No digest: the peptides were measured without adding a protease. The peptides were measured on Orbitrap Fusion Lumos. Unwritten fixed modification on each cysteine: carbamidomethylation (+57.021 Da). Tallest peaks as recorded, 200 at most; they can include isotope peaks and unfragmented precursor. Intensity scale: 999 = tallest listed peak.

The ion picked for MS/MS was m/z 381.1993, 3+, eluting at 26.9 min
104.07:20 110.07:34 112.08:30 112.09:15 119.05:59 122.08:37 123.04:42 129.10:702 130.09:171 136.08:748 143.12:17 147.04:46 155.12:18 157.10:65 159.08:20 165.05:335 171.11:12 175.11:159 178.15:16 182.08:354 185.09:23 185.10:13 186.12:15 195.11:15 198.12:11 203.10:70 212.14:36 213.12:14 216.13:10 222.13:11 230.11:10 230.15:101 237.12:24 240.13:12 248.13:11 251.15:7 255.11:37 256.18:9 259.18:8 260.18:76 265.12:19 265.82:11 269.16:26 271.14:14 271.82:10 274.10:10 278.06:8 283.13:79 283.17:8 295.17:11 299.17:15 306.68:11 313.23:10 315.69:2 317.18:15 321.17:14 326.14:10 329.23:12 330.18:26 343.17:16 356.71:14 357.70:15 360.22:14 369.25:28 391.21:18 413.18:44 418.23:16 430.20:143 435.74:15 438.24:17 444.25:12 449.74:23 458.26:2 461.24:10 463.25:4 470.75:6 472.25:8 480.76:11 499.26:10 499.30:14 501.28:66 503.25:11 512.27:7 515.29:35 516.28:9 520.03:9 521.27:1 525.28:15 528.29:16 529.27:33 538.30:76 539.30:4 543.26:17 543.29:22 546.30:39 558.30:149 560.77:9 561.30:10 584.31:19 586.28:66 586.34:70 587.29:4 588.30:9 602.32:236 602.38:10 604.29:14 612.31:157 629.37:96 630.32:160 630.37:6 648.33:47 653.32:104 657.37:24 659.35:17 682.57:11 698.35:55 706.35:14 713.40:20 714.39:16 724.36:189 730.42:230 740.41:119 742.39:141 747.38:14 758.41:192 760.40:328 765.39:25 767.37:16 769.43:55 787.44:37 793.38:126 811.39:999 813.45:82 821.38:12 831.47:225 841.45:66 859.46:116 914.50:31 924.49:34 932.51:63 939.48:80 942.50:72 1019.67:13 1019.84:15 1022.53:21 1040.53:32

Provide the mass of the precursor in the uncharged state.
1140.576 Da = 3 × (m/z − 1.00728).

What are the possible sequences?
TTKSADRVTY, secure

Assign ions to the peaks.
112.09 is immonium R-17, 136.08 is immonium Y, 157.10 is b3-18^2, 159.08 is int SA, 175.11 is a2, 182.08 is y1, 185.09 is b2-18, 198.12 is int KS-18, 203.10 is b2, 212.14 is int TK-18, 216.13 is int KS, 230.15 is int TK, 256.18 is int RV, 265.12 is y2-18, 274.10 is int SAD, 283.13 is y2, 299.17 is int TKS-18, 317.18 is int TKS, 343.17 is int ADR, 418.23 is b4, 430.20 is int SADR, 461.24 is y8-18^2, 472.25 is int DRVT, 480.76 is b9^2, 521.27 is y4-17, 538.30 is y4, 539.30 is y4+i, 586.28 is b6-18, 587.29 is b6-18+i, 604.29 is b6, 653.32 is y5, 706.35 is y6-18, 724.36 is y6, 760.40 is b7, 793.38 is y7-18, 811.39 is y7, 831.47 is a8, 841.45 is b8-18, 859.46 is b8, 939.48 is y8, 942.50 is b9-18, 1022.53 is y9-18, 1040.53 is y9

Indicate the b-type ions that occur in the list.
b2, b4, b6, b7, b8 and b9.

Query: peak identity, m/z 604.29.
The ion observed at m/z 604.29 is b6. It represents the first 6 residues (TTKSAD), charge 1+.